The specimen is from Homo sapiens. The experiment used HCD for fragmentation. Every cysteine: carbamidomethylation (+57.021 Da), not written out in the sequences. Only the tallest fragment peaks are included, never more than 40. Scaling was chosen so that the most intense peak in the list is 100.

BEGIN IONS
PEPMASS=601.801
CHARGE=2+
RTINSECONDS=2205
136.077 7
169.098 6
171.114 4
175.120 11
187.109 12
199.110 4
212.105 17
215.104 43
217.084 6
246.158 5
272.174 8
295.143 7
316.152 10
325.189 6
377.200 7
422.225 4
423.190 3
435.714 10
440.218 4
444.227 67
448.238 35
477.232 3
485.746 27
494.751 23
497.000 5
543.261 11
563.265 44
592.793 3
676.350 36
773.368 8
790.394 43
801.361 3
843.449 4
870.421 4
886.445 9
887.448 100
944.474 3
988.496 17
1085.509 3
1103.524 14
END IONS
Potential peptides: {"VDTPNLDAMAR": "99%"}
Calculated mass: 1201.5761 Da
Matched intensity: 90%
Bonds covered: 10 of 10
Protein: Ectonucleotide pyrophosphatase/phosphodiesterase family member 7 (ENPP7, Q6UWV6)
Location: 49-59
Organism: Homo sapiens
Residues the ladder does not order: none
Identified fragments:
171.114  int TP-CO
175.120  y1+
187.109  a2+
199.110  int TP
212.105  int PN
215.104  b2+
217.084  int DT
246.158  y2+
316.152  b3+
325.189  int PNL
377.200  y3+
435.714  y8-NH3++
440.218  int PNLD
444.227  y8++
448.238  y4+
485.746  y9-H2O++
494.751  y9++
543.261  y10-H2O++
563.265  y5+
592.793  prec-H2O++
676.350  y6+
773.368  y7-NH3+
790.394  y7+
870.421  y8-NH3+
887.448  y8+
988.496  y9+
1085.509  y10-H2O+
1103.524  y10+